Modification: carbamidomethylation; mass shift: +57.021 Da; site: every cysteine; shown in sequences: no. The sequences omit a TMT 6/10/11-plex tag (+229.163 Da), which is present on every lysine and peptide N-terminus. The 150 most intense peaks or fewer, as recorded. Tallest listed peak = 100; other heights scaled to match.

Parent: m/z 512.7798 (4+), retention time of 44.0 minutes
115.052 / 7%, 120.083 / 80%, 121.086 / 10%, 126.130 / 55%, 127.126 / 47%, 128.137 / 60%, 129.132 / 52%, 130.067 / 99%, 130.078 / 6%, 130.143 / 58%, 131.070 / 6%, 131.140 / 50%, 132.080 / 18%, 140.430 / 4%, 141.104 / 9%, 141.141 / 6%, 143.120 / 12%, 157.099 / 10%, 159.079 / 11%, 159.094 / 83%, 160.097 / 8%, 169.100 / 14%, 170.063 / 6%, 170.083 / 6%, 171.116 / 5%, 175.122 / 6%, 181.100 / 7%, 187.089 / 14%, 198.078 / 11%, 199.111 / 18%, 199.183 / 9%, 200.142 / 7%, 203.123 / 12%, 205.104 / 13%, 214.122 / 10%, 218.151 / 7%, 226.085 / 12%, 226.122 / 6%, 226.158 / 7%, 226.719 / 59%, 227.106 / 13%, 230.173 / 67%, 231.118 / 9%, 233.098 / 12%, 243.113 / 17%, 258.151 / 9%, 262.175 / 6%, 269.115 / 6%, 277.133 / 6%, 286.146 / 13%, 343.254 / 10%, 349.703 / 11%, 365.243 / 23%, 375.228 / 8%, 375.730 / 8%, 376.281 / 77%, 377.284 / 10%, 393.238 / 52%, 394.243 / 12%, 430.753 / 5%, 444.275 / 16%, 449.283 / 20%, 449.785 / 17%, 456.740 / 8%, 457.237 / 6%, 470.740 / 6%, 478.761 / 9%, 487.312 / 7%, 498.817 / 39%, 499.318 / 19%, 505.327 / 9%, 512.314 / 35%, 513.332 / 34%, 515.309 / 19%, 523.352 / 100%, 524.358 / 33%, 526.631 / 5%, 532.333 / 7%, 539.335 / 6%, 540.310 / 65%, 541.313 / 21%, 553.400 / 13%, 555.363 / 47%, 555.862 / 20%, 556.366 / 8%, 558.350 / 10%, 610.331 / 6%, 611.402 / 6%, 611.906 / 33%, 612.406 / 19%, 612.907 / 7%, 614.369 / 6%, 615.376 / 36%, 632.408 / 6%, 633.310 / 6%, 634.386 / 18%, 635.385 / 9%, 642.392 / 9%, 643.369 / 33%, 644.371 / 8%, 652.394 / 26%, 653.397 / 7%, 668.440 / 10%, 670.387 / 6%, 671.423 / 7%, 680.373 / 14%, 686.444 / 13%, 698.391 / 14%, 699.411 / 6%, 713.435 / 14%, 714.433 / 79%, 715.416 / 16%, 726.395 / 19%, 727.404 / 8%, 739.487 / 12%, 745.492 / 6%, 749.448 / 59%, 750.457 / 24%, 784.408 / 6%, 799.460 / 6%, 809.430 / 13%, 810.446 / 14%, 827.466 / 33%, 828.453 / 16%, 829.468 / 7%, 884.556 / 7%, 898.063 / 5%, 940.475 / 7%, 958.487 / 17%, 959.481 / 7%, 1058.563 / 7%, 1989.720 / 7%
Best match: YFWTMVNQPEFK (99%)
PTMs: only the fixed ones | Error: +12.6 ppm | Intensity explained: 47% | Bond coverage: 8 of 11 | Order not fixed by the main ion series: T4-M5, V6-Q8
Assignments: 523.352 -> y2 | 159.094 -> imm W | 120.083 -> imm F | 376.281 -> y1 | 230.173 -> intact tag | 540.310 -> b2 | 128.137 -> reporter | 749.448 -> y4 | 130.143 -> reporter | 126.130 -> reporter | 393.238 -> b1 | 129.132 -> reporter | 131.140 -> reporter | 127.126 -> reporter | 524.358 -> y2 M+1 | 652.394 -> y3 | 750.457 -> y4 M+1 | 365.243 -> a1 | 541.313 -> b2 M+1 | 726.395 -> b3 | 634.386 -> y3-H2O | 958.487 -> b5 | 698.391 -> a3 | 809.430 -> b4-H2O | 394.243 -> b1 M+1 | 377.284 -> y1 M+1 | 121.086 -> imm F M+1 | 635.385 -> y3-H2O M+1 | 727.404 -> b3 M+1 | 375.228 -> y4 2+ | 160.097 -> imm W M+1 | 959.481 -> b5 M+1 | 653.397 -> y3 M+1 | 940.475 -> b5-H2O | 262.175 -> y2 2+

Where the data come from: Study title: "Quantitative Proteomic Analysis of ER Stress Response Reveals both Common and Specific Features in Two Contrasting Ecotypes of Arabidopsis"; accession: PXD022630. The sample originates from Arabidopsis thaliana. Conditions of this sample: material: whole seedlings. The proteins were cleaved with trypsin. The instrument was Q Exactive, and the fragmentation method was HCD.